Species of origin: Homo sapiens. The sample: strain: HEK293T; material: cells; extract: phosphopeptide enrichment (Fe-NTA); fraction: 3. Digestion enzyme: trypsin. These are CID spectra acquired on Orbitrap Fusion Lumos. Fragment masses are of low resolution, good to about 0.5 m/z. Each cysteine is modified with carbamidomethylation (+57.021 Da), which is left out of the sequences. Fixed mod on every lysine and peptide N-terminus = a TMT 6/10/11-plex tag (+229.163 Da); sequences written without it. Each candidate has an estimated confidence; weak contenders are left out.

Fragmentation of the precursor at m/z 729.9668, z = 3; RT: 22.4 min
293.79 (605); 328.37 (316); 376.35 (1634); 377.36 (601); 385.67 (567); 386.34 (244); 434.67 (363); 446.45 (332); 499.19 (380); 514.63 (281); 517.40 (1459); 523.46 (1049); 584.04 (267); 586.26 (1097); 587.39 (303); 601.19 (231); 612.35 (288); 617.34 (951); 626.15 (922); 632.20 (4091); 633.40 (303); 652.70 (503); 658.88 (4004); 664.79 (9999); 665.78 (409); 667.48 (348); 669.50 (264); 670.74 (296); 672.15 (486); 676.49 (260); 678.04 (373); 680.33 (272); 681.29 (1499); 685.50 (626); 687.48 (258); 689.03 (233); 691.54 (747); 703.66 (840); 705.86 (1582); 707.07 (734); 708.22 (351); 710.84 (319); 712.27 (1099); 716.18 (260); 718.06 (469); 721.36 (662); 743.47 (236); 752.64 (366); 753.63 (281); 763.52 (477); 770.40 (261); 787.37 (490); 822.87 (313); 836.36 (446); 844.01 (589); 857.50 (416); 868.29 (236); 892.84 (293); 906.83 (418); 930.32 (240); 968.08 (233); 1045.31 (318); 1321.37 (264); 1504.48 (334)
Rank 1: SEAPNS[Phospho]S[Phospho]EEDS[Phospho]PIK (probable, 95%)
Intensity explained: 16%
Cleavages seen: 4 of 13
Source protein: ZZ-type zinc finger-containing protein 3 (ZZZ3, Q8IYH5)
Species: Homo sapiens
Precursor neutral mass: 2186.879 Da
Order taken from the database: S1-E2, P4-S11, P12-I13
What each peak is: y1 (376.35), y3++ (293.79), y11++ (836.36), b2 (446.45), b3 (517.40), b13++ (906.83), y4-H3PO4++ (328.37), y5-H3PO4 (770.40), y11-H3PO4++ (787.37), y12-H3PO4++ (822.87), b10-H3PO4++ (669.50), b11-H3PO4 (1504.48), y3 or a4 (586.26)